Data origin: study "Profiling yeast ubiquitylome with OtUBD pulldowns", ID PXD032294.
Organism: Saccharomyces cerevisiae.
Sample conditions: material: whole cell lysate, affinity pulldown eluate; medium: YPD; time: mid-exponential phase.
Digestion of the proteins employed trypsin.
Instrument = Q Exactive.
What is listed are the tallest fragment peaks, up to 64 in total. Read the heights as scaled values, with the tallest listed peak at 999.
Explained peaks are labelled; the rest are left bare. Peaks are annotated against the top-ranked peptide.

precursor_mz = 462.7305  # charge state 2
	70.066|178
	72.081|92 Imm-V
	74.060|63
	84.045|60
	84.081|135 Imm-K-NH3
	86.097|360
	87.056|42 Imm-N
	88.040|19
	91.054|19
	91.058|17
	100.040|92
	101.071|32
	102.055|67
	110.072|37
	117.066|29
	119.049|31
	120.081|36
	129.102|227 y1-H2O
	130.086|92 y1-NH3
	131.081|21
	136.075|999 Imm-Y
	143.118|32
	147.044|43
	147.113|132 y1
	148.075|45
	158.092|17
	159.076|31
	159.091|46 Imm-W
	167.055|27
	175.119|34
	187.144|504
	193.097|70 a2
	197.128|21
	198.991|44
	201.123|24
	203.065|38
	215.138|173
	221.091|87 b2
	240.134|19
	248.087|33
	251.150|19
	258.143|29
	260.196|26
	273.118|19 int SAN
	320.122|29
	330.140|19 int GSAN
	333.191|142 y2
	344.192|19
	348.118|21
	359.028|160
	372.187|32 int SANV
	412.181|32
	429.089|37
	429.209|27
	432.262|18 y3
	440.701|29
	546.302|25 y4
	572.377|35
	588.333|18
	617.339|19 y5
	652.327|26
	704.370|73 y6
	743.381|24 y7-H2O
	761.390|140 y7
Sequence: YGSANVWK
Confidence in the match: 99%
Formula: C43H61N11O12; Calculated monoisotopic mass: 923.4501 Da; Precursor error: -4.0 ppm; Matched intensity: 48%; Bonds covered: 7 of 7; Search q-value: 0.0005